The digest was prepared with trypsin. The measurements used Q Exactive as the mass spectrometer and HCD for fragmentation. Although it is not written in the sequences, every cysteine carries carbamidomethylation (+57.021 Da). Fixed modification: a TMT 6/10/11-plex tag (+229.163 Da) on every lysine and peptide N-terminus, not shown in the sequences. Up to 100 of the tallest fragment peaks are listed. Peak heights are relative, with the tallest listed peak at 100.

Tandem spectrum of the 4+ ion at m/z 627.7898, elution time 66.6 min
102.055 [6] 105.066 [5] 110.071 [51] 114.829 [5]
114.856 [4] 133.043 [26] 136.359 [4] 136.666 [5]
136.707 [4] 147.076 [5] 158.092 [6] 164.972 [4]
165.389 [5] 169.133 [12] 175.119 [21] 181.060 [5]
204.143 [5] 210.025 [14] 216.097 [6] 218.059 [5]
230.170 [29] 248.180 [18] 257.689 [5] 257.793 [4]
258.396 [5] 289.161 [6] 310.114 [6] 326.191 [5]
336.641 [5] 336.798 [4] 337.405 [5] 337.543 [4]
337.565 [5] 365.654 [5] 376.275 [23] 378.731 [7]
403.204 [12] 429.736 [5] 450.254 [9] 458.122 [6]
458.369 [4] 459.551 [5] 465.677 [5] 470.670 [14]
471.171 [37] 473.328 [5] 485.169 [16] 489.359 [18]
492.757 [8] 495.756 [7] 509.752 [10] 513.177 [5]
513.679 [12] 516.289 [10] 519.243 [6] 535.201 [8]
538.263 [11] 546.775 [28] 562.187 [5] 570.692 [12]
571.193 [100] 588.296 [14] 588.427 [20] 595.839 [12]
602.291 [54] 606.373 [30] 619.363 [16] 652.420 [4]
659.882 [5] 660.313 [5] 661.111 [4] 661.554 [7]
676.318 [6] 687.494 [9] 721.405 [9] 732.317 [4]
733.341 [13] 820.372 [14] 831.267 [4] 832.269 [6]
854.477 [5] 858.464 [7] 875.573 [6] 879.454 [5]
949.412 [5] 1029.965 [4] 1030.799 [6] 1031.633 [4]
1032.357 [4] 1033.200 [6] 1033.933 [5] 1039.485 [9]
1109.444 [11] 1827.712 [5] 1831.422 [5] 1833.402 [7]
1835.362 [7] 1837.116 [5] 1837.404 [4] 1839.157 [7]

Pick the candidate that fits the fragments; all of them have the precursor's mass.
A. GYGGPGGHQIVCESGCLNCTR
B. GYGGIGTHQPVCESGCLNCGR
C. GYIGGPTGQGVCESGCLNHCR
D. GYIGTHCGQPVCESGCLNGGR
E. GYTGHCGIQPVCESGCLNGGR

D, which is GYIGTHCGQPVCESGCLNGGR.

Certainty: 99%
Peak annotations: [(102.055, "E immonium"), (110.071, "H immonium"), (133.043, "C(cam) immonium"), (158.092, "y1-NH3"), (175.119, "y1"), (230.170, "whole tag"), (289.161, "y3"), (403.204, "y4"), (429.736, "b6²⁺"), (450.254, "b2"), (509.752, "b7²⁺"), (516.289, "y5"), (538.263, "b8²⁺"), (602.291, "b9²⁺"), (676.318, "y6"), (721.405, "b5"), (733.341, "y7"), (820.372, "y8"), (858.464, "b6"), (949.412, "y9"), (1109.444, "y10")]